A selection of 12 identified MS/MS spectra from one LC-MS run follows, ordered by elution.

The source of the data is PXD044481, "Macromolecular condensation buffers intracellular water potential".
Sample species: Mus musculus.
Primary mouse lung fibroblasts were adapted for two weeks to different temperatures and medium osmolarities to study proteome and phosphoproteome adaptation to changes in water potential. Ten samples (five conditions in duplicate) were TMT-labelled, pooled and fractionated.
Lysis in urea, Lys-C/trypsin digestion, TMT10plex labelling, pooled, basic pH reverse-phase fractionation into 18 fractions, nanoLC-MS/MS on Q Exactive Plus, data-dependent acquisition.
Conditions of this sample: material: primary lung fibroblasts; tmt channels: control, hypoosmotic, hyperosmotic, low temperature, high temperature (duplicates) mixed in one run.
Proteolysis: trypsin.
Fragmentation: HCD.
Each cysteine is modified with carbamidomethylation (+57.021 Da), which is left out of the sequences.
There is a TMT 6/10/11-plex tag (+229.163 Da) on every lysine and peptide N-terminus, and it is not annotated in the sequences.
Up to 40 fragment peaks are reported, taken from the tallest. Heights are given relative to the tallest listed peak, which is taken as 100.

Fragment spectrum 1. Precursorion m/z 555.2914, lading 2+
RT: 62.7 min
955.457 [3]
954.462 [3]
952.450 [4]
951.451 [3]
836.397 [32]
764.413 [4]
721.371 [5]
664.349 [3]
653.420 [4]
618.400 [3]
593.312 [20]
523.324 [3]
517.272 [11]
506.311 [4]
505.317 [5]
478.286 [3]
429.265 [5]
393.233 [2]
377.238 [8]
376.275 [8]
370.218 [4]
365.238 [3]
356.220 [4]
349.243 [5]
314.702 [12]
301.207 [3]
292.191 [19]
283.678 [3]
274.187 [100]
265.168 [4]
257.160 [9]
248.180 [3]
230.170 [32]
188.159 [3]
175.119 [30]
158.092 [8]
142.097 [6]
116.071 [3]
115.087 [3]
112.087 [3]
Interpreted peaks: 175.119 -> y1, 274.187 -> y2, 517.272 -> y5, 377.238 -> b1, 478.286 -> b2, 593.312 -> b3, 664.349 -> b4, 721.371 -> b5, 836.397 -> b6, 158.092 -> y1-NH3, 257.160 -> y2-NH3, 349.243 -> a1, 112.087 -> immonium R-NH3, 230.170 -> cleaved tag
Interpretation: FTDAGDVR
How sure: 99%
Chemical formula: C45[13C]4H77N12[15N]O16
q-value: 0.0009
Source protein: VPS10 domain-containing receptor SorCS2 (Sorcs2, Q9EPR5)

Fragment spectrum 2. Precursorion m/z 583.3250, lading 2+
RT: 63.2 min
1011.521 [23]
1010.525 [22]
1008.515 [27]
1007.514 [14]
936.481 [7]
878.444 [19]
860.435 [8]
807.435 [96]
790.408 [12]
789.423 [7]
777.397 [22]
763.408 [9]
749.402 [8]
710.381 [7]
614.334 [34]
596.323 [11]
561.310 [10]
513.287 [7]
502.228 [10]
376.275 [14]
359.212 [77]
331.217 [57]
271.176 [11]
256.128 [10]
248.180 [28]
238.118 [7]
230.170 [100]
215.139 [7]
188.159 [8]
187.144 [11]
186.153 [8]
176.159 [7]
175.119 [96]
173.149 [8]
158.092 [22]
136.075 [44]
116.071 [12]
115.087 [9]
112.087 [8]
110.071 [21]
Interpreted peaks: 175.119 -> y1, 710.381 -> y6, 807.435 -> y7, 359.212 -> b1, 513.287 -> b3, 614.334 -> b4, 777.397 -> b5, 878.444 -> b6, 158.092 -> y1-NH3, 271.176 -> y2-NH3, 789.423 -> y7-H2O, 790.408 -> y7-NH3, 596.323 -> b4-H2O, 860.435 -> b6-H2O, 331.217 -> a1, 749.402 -> a5, 187.144 -> TL-CO internal, 215.139 -> TL internal, 238.118 -> PGT-H2O internal, 256.128 -> PGT internal, 112.087 -> immonium R-NH3, 136.075 -> immonium Y, 230.170 -> cleaved tag
Interpretation: EPGTYTLR
How sure: 99%
Chemical formula: C49[13C]4H85N12[15N]O16
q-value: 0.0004
Source protein: Trafficking protein particle complex subunit 10 (Trappc10, Q3TLI0)

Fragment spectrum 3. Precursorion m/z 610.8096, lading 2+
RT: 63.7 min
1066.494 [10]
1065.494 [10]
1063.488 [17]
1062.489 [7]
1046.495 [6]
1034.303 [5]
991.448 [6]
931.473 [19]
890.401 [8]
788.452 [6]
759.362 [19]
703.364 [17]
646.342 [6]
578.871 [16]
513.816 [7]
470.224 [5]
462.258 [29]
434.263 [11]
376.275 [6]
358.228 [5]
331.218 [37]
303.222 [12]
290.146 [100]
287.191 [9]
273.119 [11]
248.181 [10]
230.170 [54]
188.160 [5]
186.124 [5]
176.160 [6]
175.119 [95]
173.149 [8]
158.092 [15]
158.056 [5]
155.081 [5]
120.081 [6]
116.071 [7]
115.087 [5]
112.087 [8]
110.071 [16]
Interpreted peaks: 175.119 -> y1, 290.146 -> y2, 759.362 -> y7, 890.401 -> y8, 331.218 -> b1, 462.258 -> b2, 646.342 -> b4, 703.364 -> b5, 931.473 -> b7, 1046.495 -> b8, 158.092 -> y1-NH3, 273.119 -> y2-NH3, 303.222 -> a1, 434.263 -> a2, 470.224 -> PSGLD internal, 112.087 -> immonium R-NH3, 230.170 -> cleaved tag
Interpretation: TMPSGLDDR
How sure: 99%
Chemical formula: C47[13C]4H86N13[15N]O18S
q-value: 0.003
Source protein: Dedicator of cytokinesis protein 1 (Dock1, Q8BUR4)

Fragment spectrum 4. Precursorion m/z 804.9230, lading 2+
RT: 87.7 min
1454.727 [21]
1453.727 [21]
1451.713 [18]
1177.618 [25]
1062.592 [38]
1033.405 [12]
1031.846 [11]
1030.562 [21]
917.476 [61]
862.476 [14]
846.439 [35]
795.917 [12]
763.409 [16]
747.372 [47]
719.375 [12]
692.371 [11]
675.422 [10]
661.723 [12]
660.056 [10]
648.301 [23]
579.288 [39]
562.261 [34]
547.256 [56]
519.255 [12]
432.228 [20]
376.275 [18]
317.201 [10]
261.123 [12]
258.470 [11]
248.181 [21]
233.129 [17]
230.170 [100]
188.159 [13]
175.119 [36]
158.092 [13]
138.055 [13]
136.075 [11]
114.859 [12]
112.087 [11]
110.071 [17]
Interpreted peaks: 175.119 -> y1, 579.288 -> y5, 692.371 -> y6, 763.409 -> y7, 862.476 -> y8, 1062.592 -> y10, 1177.618 -> y11, 317.201 -> b1, 432.228 -> b2, 547.256 -> b3, 648.301 -> b4, 747.372 -> b5, 846.439 -> b6, 917.476 -> b7, 1030.562 -> b8, 158.092 -> y1-NH3, 562.261 -> y5-NH3, 519.255 -> a3, 719.375 -> a5, 795.917 -> precursor-H2O²⁺, 233.129 -> PY-CO internal, 261.123 -> PY internal, 112.087 -> immonium R-NH3, 136.075 -> immonium Y, 230.170 -> cleaved tag
Interpretation: SDDTVVAIPYGSR
How sure: 99%
Chemical formula: C67[13C]4H114N17[15N]O24
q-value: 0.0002
Source protein: ADAMTS-like protein 1 (Adamtsl1, Q8BLI0)

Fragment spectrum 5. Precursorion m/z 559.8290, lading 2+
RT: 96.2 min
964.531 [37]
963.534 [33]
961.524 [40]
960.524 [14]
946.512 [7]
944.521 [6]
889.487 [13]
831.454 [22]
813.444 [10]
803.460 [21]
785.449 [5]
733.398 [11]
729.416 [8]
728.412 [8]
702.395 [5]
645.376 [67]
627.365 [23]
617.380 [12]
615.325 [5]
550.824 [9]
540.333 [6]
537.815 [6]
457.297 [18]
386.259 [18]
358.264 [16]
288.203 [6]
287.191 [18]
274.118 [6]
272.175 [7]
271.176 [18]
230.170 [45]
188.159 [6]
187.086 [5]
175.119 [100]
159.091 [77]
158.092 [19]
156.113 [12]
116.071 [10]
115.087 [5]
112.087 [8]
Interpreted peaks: 175.119 -> y1, 288.203 -> y2, 733.398 -> y6, 287.191 -> b1, 386.259 -> b2, 457.297 -> b3, 645.376 -> b5, 831.454 -> b6, 158.092 -> y1-NH3, 271.176 -> y2-NH3, 540.333 -> b4-H2O, 627.365 -> b5-H2O, 813.444 -> b6-H2O, 358.264 -> a2, 617.380 -> a5, 803.460 -> a6, 550.824 -> precursor-H2O²⁺, 274.118 -> SW internal, 112.087 -> immonium R-NH3, 159.091 -> immonium W, 230.170 -> cleaved tag
Interpretation: GVATSWLR
How sure: 99%
Chemical formula: C48[13C]4H84N13[15N]O13
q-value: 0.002
Source protein: NADPH--cytochrome P450 reductase (Por, P37040)

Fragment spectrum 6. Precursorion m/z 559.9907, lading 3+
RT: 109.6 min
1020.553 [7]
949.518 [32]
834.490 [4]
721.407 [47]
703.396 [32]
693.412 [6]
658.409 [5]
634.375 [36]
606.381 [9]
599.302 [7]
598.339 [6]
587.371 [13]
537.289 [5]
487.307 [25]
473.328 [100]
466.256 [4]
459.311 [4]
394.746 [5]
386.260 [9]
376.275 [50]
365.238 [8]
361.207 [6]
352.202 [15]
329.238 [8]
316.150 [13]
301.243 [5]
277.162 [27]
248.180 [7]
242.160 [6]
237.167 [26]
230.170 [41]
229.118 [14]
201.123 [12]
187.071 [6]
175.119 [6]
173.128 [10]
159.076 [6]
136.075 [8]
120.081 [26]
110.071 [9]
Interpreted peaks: 376.275 -> y1, 473.328 -> y2, 237.167 -> y2²⁺, 587.371 -> y3, 658.409 -> y4, 329.238 -> b1, 386.260 -> b2, 487.307 -> b3, 634.375 -> b4, 721.407 -> b5, 834.490 -> b6, 949.518 -> b7, 1020.553 -> b8, 703.396 -> b5-H2O, 301.243 -> a1, 459.311 -> a3, 606.381 -> a4, 693.412 -> a5, 159.076 -> GT internal, 173.128 -> SL-CO internal, 187.071 -> DA internal, 201.123 -> SL internal, 229.118 -> LD internal, 316.150 -> SLD internal, 120.081 -> immonium F, 230.170 -> cleaved tag
Interpretation: VGTFSLDAANPK
How sure: 99%
Chemical formula: C70[13C]8H126N16[15N]2O22
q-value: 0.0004
Source protein: Laminin subunit alpha-5 (Lama5, Q61001)

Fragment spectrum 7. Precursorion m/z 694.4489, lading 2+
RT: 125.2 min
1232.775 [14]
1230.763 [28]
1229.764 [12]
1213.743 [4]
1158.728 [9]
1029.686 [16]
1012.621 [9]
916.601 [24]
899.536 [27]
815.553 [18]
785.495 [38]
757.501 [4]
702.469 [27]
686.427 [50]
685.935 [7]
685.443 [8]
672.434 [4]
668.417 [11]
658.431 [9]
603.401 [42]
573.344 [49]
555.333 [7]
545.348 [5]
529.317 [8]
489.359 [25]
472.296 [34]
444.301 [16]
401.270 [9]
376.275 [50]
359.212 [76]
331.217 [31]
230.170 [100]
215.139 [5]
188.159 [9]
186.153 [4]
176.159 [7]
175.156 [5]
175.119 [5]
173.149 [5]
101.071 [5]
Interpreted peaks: 376.275 -> y1, 489.359 -> y2, 603.401 -> y3, 702.469 -> y4, 815.553 -> y5, 916.601 -> y6, 1029.686 -> y7, 359.212 -> b1, 472.296 -> b2, 573.344 -> b3, 686.427 -> b4, 785.495 -> b5, 899.536 -> b6, 1012.621 -> b7, 555.333 -> b3-H2O, 668.417 -> b4-H2O, 331.217 -> a1, 444.301 -> a2, 545.348 -> a3, 658.431 -> a4, 757.501 -> a5, 685.443 -> precursor-H2O²⁺, 685.935 -> precursor-NH3²⁺, 215.139 -> IT internal, 230.170 -> cleaved tag
Interpretation: EITLVNLK
How sure: 99%
Chemical formula: C58[13C]8H116N12[15N]2O17
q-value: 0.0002
Source protein: Tyrosine-protein phosphatase non-receptor type 13 (Ptpn13, Q64512)

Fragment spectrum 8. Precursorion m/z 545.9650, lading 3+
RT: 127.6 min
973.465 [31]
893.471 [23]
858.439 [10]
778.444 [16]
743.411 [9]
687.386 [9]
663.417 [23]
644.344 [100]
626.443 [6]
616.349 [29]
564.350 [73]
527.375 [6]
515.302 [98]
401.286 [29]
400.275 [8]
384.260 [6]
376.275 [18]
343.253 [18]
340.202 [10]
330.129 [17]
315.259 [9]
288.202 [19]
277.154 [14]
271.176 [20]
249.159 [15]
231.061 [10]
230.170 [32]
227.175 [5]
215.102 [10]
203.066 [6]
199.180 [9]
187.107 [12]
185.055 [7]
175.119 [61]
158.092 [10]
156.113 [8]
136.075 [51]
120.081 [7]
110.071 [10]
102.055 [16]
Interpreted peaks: 175.119 -> y1, 288.202 -> y2, 401.286 -> y3, 564.350 -> y4, 663.417 -> y5, 778.444 -> y6, 893.471 -> y7, 343.253 -> b1, 400.275 -> b2, 515.302 -> b3, 644.344 -> b4, 743.411 -> b5, 858.439 -> b6, 973.465 -> b7, 158.092 -> y1-NH3, 271.176 -> y2-NH3, 384.260 -> y3-NH3, 315.259 -> a1, 616.349 -> a4, 187.107 -> VD-CO internal, 199.180 -> LI-CO internal, 203.066 -> DD-CO internal, 215.102 -> VD internal, 227.175 -> LI internal, 231.061 -> DD internal, 249.159 -> YL-CO internal, 277.154 -> YL internal, 330.129 -> VDD internal, 102.055 -> immonium E, 136.075 -> immonium Y, 230.170 -> cleaved tag
Interpretation: LGDEVDDVYLIR
How sure: 99%
Chemical formula: C70[13C]4H119N16[15N]O24
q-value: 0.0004
Source protein: G-rich sequence factor 1 (Grsf1, Q8C5Q4)

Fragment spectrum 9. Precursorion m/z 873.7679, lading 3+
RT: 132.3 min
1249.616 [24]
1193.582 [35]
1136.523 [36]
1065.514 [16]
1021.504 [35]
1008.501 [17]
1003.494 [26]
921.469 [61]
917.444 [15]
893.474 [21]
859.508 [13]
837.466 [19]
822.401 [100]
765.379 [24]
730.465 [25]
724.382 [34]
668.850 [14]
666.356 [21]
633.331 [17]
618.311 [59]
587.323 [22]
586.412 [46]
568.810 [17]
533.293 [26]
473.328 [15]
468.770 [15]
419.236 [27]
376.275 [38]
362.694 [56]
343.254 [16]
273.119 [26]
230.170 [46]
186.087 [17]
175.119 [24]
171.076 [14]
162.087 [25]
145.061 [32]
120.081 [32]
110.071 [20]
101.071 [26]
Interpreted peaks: 175.119 -> y1, 666.356 -> y6, 343.254 -> b1, 618.311 -> b3, 765.379 -> b4, 822.401 -> b5, 921.469 -> b6, 1008.501 -> b7, 1065.514 -> b8, 1193.582 -> b9, 1021.504 -> y10-CH4SO, 1249.616 -> y12-CH4SO, 893.474 -> a6, 273.119 -> SGQ internal, 101.071 -> immonium Q, 120.081 -> immonium F, 230.170 -> cleaved tag
Interpretation: LCDFGVSGQLIDSM(ox)ANSFVGTR
How sure: 90%
Chemical formula: C109[13C]4H180N29[15N]O37S2
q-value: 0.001

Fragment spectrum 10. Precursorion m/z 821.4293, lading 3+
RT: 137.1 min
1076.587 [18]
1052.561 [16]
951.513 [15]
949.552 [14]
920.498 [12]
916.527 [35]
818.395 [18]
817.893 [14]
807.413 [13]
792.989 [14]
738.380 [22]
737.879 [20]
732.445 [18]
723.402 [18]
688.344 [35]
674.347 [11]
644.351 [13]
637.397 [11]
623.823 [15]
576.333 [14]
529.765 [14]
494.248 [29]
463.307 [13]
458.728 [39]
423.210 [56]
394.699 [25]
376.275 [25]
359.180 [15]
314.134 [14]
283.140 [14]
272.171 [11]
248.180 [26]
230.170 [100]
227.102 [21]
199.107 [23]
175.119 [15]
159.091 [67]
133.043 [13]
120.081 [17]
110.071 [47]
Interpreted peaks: 175.119 -> y1, 272.171 -> y2, 644.351 -> y5, 807.413 -> y6, 920.498 -> y7, 1076.587 -> y9, 120.081 -> immonium F, 230.170 -> cleaved tag
Interpretation: GAGGGMGAGAAAVASAGVIYPFQPR
How sure: 90%
Chemical formula: C106[13C]4H173N30[15N]O31S
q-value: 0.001
Source protein: Lysyl oxidase homolog 1 (Loxl1, P97873)

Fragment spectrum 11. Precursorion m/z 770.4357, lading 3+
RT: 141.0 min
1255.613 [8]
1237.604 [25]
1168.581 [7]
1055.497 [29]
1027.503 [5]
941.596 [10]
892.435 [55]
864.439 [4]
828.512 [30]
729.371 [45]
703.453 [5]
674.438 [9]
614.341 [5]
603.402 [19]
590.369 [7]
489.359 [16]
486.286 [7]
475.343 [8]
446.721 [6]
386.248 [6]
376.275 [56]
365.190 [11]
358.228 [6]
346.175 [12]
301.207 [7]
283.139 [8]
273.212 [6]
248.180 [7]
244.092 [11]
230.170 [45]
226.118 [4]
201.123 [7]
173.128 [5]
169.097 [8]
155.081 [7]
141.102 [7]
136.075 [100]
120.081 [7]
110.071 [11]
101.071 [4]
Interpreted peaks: 376.275 -> y1, 489.359 -> y2, 603.402 -> y3, 674.438 -> y4, 386.248 -> y5²⁺, 828.512 -> y6, 941.596 -> y7, 358.228 -> b1, 486.286 -> b2, 614.341 -> b3, 729.371 -> b4, 892.435 -> b5, 1055.497 -> b6, 1168.581 -> b7, 1255.613 -> b8, 1237.604 -> b8-H2O, 864.439 -> a5, 1027.503 -> a6, 141.102 -> PA-CO internal, 155.081 -> GP internal, 169.097 -> PA internal, 173.128 -> LS-CO internal, 201.123 -> LS internal, 226.118 -> GPA internal, 244.092 -> QD internal, 283.139 -> PAN internal, 101.071 -> immonium Q, 136.075 -> immonium Y, 230.170 -> cleaved tag
Interpretation: QQQDYYLSILGPANIK
How sure: 99%
Chemical formula: C100[13C]8H171N23[15N]2O30
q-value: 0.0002
Source protein: Ubiquitin carboxyl-terminal hydrolase 8 (Usp8, Q80U87)

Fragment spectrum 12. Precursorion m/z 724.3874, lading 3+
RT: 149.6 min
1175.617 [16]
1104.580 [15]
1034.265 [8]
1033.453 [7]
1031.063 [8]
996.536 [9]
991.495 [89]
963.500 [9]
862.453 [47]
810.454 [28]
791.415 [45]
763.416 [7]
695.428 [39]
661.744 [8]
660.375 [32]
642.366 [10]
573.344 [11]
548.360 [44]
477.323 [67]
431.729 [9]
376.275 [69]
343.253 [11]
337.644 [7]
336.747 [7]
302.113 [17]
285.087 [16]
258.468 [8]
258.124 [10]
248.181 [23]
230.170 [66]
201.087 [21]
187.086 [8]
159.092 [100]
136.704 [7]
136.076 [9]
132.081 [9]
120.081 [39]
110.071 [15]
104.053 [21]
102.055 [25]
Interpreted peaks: 376.275 -> y1, 477.323 -> y2, 548.360 -> y3, 695.428 -> y4, 810.454 -> y5, 996.536 -> y6, 343.253 -> b1, 573.344 -> b3, 660.375 -> b4, 791.415 -> b5, 862.453 -> b6, 991.495 -> b7, 1104.580 -> b8, 1175.617 -> b9, 642.366 -> b4-H2O, 763.416 -> a5, 963.500 -> a7, 201.087 -> AE internal, 258.124 -> AW internal, 302.113 -> WD internal, 102.055 -> immonium E, 104.053 -> immonium M, 120.081 -> immonium F, 159.092 -> immonium W, 230.170 -> cleaved tag
Interpretation: LTESMAELAWDFATK
How sure: 99%
Chemical formula: C93[13C]8H157N19[15N]2O29S
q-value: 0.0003